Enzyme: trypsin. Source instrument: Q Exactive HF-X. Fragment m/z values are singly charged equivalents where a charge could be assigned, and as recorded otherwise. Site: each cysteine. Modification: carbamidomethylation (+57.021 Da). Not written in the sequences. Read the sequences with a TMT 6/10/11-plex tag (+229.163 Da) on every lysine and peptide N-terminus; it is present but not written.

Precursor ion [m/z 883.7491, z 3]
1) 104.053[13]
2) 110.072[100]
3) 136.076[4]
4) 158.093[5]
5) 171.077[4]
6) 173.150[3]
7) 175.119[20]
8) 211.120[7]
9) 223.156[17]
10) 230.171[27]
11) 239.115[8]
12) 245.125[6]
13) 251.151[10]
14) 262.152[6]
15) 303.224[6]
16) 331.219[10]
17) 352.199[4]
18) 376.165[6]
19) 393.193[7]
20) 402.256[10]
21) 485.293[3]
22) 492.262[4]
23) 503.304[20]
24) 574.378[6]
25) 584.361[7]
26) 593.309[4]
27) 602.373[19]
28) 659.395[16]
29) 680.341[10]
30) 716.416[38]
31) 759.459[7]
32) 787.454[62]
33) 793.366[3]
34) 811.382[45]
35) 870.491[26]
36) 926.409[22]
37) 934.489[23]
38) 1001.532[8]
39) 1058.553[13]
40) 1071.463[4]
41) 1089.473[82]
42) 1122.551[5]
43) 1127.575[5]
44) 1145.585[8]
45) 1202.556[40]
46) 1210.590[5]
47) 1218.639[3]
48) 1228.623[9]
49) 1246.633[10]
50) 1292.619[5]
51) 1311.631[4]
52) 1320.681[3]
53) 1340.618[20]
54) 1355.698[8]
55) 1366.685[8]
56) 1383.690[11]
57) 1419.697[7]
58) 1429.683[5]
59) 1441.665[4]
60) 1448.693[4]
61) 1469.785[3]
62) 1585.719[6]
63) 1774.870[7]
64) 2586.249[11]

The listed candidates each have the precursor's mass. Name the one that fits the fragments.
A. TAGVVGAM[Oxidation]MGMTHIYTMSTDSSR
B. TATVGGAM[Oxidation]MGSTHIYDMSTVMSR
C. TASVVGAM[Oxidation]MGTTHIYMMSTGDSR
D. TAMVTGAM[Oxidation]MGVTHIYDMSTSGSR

Pick B, TATVGGAM[Oxidation]MGSTHIYDMSTVMSR.

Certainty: 98%
Identified fragments: 104.053 (imm M); 110.072 (imm H); 136.076 (imm Y); 158.093 (y1-NH3); 175.119 (y1); 211.120 (internal-TH-CO); 223.156 (internal-HI-CO); 230.171 (tag ion); 239.115 (internal-TH); 245.125 (y2-NH3); 251.151 (internal-HI); 262.152 (y2); 303.224 (a1); 331.219 (b1); 352.199 (internal-THI); 376.165 (y3-NH3); 393.193 (y3); 402.256 (b2); 485.293 (b3-H2O); 492.262 (y4); 503.304 (b3); 574.378 (a4); 584.361 (b4-H2O); 593.309 (y5); 602.373 (b4); 659.395 (b5); 680.341 (y6); 716.416 (b6); 759.459 (a7); 787.454 (b7); 793.366 (y7-H2O); 811.382 (y7); 870.491 (b8-CH4SO); 926.409 (y8); 934.489 (b8); 1001.532 (b9-CH4SO); 1058.553 (b10-CH4SO); 1071.463 (y9-H2O); 1089.473 (y9); 1122.551 (b10); 1145.585 (b11-CH4SO); 1202.556 (y10); 1246.633 (b12-CH4SO); 1292.619 (b12-H2O); 1383.690 (b13-CH4SO); 1429.683 (b13-H2O); 1774.870 (b16-CH4SO)